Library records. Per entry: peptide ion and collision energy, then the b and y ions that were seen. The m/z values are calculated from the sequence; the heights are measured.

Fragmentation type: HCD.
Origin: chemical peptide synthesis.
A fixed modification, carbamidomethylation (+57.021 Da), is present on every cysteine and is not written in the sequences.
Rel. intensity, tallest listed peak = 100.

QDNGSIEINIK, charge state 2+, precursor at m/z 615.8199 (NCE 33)
-----
mz[147.113] = 62 <y1>
mz[244.093] = 21 <b2>
mz[260.197] = 14 <y2>
mz[374.240] = 35 <y3>
mz[487.324] = 20 <y4>
mz[616.366] = 100 <y5>
-----

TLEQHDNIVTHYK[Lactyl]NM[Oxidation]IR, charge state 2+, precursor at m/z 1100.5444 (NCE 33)
-----
mz[175.119] = 46 <y1>
mz[215.139] = 52 <b2>
mz[724.326] = 100 <b6>
mz[838.369] = 99 <b7>
mz[912.461] = 67 <y6>
mz[951.453] = 98 <b8>
mz[1049.520] = 43 <y7>
mz[1050.521] = 81 <b9>
mz[1150.567] = 79 <y8>
mz[1151.569] = 75 <b10>
mz[1249.636] = 70 <y9>
-----

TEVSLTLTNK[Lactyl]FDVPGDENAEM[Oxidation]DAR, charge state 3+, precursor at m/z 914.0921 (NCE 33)
-----
mz[175.119] = 47 <y1>
mz[181.095] = 7 <y3^2>
mz[231.098] = 41 <b2>
mz[246.156] = 41 <y2>
mz[330.166] = 11 <b3>
mz[508.218] = 7 <y4>
mz[530.282] = 7 <b5>
mz[610.746] = 47 <y11^2>
mz[845.461] = 7 <b8>
mz[1052.508] = 7 <b19^2>
mz[1066.411] = 9 <y9>
mz[1123.432] = 29 <y10>
mz[1220.485] = 100 <y11>
-----

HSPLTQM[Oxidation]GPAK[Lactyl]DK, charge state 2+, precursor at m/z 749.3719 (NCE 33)
-----
mz[147.113] = 7 <y1>
mz[225.098] = 100 <b2>
mz[262.140] = 11 <y2>
mz[406.192] = 1 <b7^2>
mz[435.235] = 4 <b4>
mz[462.256] = 9 <y3>
mz[532.258] = 1 <y9^2>
mz[533.293] = 2 <y4>
mz[536.283] = 2 <b5>
mz[630.346] = 9 <y5>
mz[637.326] = 17 <y11^2>
mz[664.341] = 1 <b6>
mz[680.842] = 5 <y12^2>
mz[687.367] = 20 <y6>
mz[811.377] = 3 <b7>
mz[834.403] = 9 <y7>
mz[868.398] = 2 <b8>
mz[962.461] = 4 <y8>
mz[1036.488] = 4 <b10>
mz[1063.509] = 14 <y9>
mz[1176.593] = 4 <y10>
mz[1236.604] = 1 <b11>
mz[1273.646] = 52 <y11>
mz[1351.631] = 2 <b12>
mz[1360.678] = 9 <y12>
-----